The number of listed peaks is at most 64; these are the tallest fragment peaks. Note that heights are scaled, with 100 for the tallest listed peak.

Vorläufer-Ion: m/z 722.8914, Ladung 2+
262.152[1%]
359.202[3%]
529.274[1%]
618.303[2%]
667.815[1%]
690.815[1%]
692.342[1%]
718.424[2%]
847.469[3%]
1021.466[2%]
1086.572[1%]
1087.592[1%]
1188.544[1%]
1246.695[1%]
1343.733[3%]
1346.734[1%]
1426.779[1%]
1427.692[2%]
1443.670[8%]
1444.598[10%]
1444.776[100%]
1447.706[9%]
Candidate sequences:
1. TPGGAK(hib)EFLVPSR [speculative, 35%]
Peak identities: y2 (262.152), y3 (359.202), y6 (718.424), y7 (847.469), b10 (1086.572), y11 (1246.695), y12 (1343.733), parent (1444.776)

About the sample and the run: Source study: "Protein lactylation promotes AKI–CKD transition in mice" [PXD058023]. The sample was sourced from Mus musculus. The digesting enzyme was trypsin. The spectra were recorded on timsTOF Pro. Multiply charged fragments may be listed at their singly charged m/z, since the data were charge-deconvoluted.